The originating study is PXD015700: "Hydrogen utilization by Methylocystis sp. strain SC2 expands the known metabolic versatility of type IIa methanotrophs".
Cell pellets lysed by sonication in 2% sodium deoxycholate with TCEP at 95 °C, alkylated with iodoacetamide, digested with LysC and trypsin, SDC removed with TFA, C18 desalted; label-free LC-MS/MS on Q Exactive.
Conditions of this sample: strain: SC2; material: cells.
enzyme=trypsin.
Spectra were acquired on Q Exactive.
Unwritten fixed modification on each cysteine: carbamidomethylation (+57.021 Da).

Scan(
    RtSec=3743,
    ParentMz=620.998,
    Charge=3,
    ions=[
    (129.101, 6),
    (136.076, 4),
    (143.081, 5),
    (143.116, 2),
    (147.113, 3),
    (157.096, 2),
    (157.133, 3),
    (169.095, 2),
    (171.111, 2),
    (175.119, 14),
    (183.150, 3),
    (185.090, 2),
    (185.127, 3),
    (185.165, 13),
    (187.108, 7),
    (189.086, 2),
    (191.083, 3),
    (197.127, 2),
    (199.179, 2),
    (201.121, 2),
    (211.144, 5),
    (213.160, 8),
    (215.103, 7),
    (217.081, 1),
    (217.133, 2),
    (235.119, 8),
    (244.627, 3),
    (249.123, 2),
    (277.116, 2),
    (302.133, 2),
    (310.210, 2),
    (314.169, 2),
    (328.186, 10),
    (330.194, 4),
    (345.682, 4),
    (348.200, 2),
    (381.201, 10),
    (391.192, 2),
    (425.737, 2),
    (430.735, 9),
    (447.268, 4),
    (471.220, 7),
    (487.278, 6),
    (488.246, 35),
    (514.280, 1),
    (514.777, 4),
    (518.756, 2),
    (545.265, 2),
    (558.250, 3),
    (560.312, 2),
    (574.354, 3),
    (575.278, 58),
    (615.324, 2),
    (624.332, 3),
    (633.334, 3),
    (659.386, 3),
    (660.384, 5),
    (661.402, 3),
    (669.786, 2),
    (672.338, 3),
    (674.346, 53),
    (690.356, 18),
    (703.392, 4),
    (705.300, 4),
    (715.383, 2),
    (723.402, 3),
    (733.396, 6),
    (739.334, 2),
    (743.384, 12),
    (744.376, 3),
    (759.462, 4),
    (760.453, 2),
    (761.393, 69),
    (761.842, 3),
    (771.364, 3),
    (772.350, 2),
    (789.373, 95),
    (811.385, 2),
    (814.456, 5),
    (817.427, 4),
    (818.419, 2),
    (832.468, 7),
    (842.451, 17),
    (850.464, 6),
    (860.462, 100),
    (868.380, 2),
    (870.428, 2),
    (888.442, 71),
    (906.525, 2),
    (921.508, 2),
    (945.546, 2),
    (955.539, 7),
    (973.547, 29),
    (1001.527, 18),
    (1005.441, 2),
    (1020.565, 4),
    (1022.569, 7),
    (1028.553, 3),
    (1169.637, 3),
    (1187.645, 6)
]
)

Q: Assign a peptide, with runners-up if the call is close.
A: HPIVGEGAVIVDVSPSER, probability 99%

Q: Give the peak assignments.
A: internal VG-CO 129.101; internal AV-CO 143.116; internal VG 157.096; internal VS-H2O 169.095; internal AV 171.111; y1 175.119; internal PI-CO 183.150; internal SP 185.090; internal IV-CO 185.165; internal VS 187.108; internal SE-CO 189.086; internal PI 211.144; internal IV 213.160; internal VD 215.103; internal SE 217.081; b2 235.119; y4 2+ 244.627; internal DVS 302.133; internal PIV 310.210; internal VDV 314.169; internal IVD 328.186; b3-H2O 330.194; b7 2+ 345.682; b3 348.200; b8 2+ 381.201; y3 391.192; b9 2+ 430.735; b4 447.268; y4-NH3 471.220; b10 2+ 487.278; y4 488.246; y5-NH3 558.250; y5 575.278; prec-NH3 3+ 615.324; b6 633.334; y6 674.346; b7 690.356; a8 733.396; b8-H2O 743.384; b8 761.393; y7-H2O 771.364; y7-NH3 772.350; y7 789.373; a9 832.468; b9-H2O 842.451; b9 860.462; y8-H2O 870.428; y8 888.442; a10 945.546; b10-H2O 955.539; b10 973.547; y9 1001.527; b12-H2O 1169.637; b12 1187.645

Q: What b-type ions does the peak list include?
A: b2, b3, b4, b6, b7, b8, b9, b10 and b12.